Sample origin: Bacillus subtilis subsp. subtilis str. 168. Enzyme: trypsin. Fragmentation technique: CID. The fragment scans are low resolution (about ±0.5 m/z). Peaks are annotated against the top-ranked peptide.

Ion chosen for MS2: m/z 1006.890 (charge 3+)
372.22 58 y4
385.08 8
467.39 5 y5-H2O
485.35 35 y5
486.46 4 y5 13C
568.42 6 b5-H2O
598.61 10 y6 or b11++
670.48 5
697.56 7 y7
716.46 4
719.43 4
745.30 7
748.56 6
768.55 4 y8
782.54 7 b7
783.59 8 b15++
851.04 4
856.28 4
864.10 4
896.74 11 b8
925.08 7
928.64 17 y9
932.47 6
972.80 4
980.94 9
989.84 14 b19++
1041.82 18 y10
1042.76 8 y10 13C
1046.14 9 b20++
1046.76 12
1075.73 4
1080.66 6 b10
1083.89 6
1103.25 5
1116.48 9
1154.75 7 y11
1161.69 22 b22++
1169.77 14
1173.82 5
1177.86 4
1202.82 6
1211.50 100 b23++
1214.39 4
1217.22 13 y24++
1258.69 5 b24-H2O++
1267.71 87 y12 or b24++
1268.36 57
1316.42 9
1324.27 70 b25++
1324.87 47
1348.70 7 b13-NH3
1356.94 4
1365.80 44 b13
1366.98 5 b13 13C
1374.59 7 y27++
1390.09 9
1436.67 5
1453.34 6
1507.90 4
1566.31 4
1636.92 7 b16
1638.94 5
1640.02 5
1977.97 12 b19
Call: (+57.02)-TLISNPVNIADAVAEADLLIC(+57.02)AVLIPGAK - 70%; something else - 30%
Neutral mass: 3017.648 Da